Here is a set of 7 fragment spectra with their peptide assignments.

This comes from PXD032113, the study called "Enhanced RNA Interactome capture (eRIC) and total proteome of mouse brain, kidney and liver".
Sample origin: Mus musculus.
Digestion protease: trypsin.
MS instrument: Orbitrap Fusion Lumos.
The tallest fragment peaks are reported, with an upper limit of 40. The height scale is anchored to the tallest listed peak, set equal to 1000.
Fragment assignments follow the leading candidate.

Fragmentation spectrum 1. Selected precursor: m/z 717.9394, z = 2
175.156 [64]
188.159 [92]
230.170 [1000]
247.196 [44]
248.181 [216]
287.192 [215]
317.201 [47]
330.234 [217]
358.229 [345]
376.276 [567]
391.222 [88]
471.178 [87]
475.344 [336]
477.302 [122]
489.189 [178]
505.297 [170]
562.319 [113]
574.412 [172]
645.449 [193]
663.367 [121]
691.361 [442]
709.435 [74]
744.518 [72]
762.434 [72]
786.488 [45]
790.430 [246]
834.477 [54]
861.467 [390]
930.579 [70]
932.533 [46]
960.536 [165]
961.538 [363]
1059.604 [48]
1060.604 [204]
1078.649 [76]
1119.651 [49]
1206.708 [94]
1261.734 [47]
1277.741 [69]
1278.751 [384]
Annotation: 230.170 is whole tag; 287.192 is b1; 330.234 is a2; 358.229 is b2; 376.276 is y1; 475.344 is y2; 477.302 is a3; 505.297 is b3; 562.319 is b4; 574.412 is y3; 645.449 is y4; 663.367 is a5; 691.361 is b5; 744.518 is y5; 762.434 is a6; 790.430 is b6; 861.467 is b7; 930.579 is y7; 960.536 is b8; 1059.604 is b9
Proposed sequence: (tmt)-GAFGEVAVVK(tmt)
How sure: near certain, 99%
Competing matches: none found
Molecular formula: C61[13C]8H113N13[15N]2O17
Precursor error: -0.4 ppm
Neutral mass: 1433.864 Da
Order not shown by the fragments: none

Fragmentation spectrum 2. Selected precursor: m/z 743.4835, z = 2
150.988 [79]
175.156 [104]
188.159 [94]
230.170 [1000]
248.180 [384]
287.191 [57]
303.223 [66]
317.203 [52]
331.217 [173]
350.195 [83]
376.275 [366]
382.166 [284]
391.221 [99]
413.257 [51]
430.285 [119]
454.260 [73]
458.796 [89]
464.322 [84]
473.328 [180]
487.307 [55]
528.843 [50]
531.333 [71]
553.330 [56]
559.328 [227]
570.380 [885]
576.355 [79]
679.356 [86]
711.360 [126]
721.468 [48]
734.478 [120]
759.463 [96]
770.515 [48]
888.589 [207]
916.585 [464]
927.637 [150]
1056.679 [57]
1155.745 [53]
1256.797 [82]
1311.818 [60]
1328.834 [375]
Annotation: 230.170 is whole tag; 303.223 is a1; 331.217 is b1; 376.275 is y1; 430.285 is b2; 458.796 is b4 2+; 464.322 is y4 2+; 473.328 is y2; 487.307 is EK(tmt) internal; 528.843 is y5 2+; 531.333 is a3; 559.328 is b3; 570.380 is y3; 734.478 is prec-H2O 2+; 888.589 is a4; 916.585 is b4; 927.637 is y4; 1056.679 is y5; 1155.745 is y6
Proposed sequence: (tmt)-TVEK(tmt)PPK(tmt)
How sure: near certain, 99%
Competing matches: none found
Molecular formula: C60[13C]12H123N12[15N]3O17
Precursor error: -0.7 ppm
Neutral mass: 1484.952 Da
Order not shown by the fragments: none

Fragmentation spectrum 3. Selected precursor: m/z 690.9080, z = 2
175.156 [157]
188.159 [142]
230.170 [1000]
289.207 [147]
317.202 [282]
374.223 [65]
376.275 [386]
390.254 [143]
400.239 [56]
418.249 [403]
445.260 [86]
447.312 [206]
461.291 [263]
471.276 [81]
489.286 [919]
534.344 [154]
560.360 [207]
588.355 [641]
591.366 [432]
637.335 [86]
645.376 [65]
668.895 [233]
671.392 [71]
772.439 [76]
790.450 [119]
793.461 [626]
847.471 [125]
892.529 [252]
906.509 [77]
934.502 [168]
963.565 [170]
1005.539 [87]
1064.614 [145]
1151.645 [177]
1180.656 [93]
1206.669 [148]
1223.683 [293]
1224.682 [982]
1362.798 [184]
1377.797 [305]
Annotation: 230.170 is whole tag; 289.207 is a1; 317.202 is b1; 376.275 is y1; 390.254 is a2; 400.239 is b2-H2O; 418.249 is b2; 447.312 is y2; 461.291 is a3; 471.276 is b3-H2O; 489.286 is b3; 534.344 is y3; 560.360 is a4; 588.355 is b4; 591.366 is y4; 671.392 is b5-H2O; 772.439 is b6-H2O; 790.450 is b6; 793.461 is y6; 847.471 is b7; 892.529 is y7; 906.509 is a8; 934.502 is b8; 963.565 is y8; 1005.539 is b9; 1064.614 is y9
Proposed sequence: (tmt)-STAVTTGSAK(tmt)
How sure: near certain, 99%
Competing matches: none found
Molecular formula: C53[13C]8H107N13[15N]2O20
Precursor error: -0.8 ppm
Organism: Mus musculus
Neutral mass: 1379.801 Da
Order not shown by the fragments: none

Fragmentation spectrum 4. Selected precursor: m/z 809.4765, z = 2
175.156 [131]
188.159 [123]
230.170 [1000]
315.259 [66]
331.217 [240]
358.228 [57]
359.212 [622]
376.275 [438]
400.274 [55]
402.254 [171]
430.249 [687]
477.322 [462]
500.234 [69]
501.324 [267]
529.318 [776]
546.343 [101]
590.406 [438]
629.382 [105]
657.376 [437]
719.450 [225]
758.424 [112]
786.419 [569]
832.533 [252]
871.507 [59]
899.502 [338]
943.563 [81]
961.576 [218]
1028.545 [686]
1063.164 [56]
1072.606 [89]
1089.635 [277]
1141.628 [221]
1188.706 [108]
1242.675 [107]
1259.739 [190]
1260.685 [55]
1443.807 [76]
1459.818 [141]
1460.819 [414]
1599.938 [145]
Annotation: 230.170 is whole tag; 331.217 is a1; 359.212 is b1; 376.275 is y1; 402.254 is a2; 430.249 is b2; 477.322 is y2; 500.234 is QELE internal; 501.324 is a3; 529.318 is b3; 590.406 is y3; 629.382 is a4; 657.376 is b4; 719.450 is y4; 758.424 is a5; 786.419 is b5; 832.533 is y5; 871.507 is a6; 899.502 is b6; 943.563 is y6-H2O; 961.576 is y6; 1028.545 is b7; 1072.606 is y7-NH3; 1089.635 is y7; 1141.628 is b8; 1188.706 is y8; 1242.675 is b9; 1259.739 is y9
Proposed sequence: (tmt)-EAVQELEITK(tmt)
How sure: near certain, 99%
Competing matches: none found
Molecular formula: C66[13C]8H126N14[15N]2O23
Precursor error: -0.4 ppm
Organism: Mus musculus
Neutral mass: 1616.938 Da
Order not shown by the fragments: none

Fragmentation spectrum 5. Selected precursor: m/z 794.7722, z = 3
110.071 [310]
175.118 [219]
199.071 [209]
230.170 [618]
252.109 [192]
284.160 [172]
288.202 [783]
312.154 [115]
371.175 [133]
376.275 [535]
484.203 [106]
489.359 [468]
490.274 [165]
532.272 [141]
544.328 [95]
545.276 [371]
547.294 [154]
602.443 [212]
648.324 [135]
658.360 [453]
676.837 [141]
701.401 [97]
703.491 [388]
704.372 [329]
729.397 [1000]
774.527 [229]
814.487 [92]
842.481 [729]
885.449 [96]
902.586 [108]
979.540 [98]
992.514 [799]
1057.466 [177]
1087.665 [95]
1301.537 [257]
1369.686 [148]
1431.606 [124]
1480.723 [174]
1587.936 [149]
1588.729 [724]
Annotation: 110.071 is H immonium; 230.170 is whole tag; 252.109 is HN internal; 376.275 is y1; 489.359 is y2; 490.274 is b7 2+; 545.276 is b3; 547.294 is b8 2+; 602.443 is y3; 648.324 is b10 2+; 658.360 is b4; 676.837 is b11 2+; 701.401 is a5; 703.491 is y4; 729.397 is b5; 774.527 is y5; 814.487 is a6; 842.481 is b6; 902.586 is y6; 979.540 is b7; 1087.665 is y8; 1480.723 is b12
Proposed sequence: (tmt)-EGEIAIHNSDGQQATILK(tmt)
How sure: near certain, 99%
Competing matches: none found
Molecular formula: C97[13C]8H174N26[15N]2O34
Precursor error: -0.4 ppm
Organism: Mus musculus
Neutral mass: 2381.295 Da
Order not shown by the fragments: E1-E3, S9-D10

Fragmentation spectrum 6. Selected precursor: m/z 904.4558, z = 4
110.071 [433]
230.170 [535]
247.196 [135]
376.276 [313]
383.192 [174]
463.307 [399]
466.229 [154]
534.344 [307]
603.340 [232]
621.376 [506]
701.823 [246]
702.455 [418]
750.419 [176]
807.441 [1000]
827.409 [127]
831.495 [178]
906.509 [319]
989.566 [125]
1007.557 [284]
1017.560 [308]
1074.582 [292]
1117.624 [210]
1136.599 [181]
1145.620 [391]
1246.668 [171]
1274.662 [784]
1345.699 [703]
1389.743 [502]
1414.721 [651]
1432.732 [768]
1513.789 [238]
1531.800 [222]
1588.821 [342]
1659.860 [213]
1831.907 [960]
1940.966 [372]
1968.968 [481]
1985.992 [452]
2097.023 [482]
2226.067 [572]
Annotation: 110.071 is H immonium; 230.170 is whole tag; 376.276 is y1; 383.192 is EPGV internal; 463.307 is y2; 534.344 is y3; 621.376 is y4; 702.455 is b2; 750.419 is y5; 807.441 is y6; 831.495 is b3; 906.509 is y7; 989.566 is a5; 1007.557 is y8; 1017.560 is b5; 1074.582 is b6; 1117.624 is a7; 1136.599 is y9; 1145.620 is b7; 1246.668 is a8; 1274.662 is b8; 1345.699 is b9; 1389.743 is y12; 1414.721 is b10-H2O; 1432.732 is b10; 1513.789 is b11-H2O; 1531.800 is b11; 1588.821 is b12; 1659.860 is b13; 1831.907 is b15; 1940.966 is a16; 1968.968 is b16; 2097.023 is b17; 2226.067 is b18
Proposed sequence: (tmt)-K(tmt)DEGEGAEASVGAGDHQEPGVETVGESASK(tmt)
How sure: near certain, 99%
Competing matches: none found
Molecular formula: C142[13C]12H247N38[15N]3O58
Precursor error: -0.3 ppm
Organism: Mus musculus
Neutral mass: 3613.794 Da
Order not shown by the fragments: K1-D2, G4-E5, G14-D15, P19-V21

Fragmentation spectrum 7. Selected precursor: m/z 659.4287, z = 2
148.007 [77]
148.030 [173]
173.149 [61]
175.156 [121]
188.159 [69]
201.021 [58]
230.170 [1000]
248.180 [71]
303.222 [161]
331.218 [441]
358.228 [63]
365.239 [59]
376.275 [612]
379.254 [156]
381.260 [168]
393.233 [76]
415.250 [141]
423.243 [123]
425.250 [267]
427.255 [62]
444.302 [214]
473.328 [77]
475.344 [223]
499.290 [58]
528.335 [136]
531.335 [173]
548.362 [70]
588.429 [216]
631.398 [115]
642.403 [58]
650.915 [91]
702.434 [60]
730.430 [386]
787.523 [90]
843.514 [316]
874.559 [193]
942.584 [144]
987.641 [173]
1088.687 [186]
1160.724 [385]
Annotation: 230.170 is whole tag; 303.222 is a1; 331.218 is b1; 376.275 is y1; 444.302 is b2; 475.344 is y2; 531.335 is b3; 588.429 is y3; 650.915 is prec-NH3 2+; 702.434 is a5; 730.430 is b5; 787.523 is y5; 843.514 is b6; 874.559 is y6; 942.584 is b7; 987.641 is y7
Proposed sequence: (tmt)-TLSQAIVK(tmt)
How sure: near certain, 99%
Competing matches: none found
Molecular formula: C54[13C]8H110N12[15N]2O16
Precursor error: -0.4 ppm
Organism: Mus musculus
Neutral mass: 1316.843 Da
Order not shown by the fragments: Q4-A5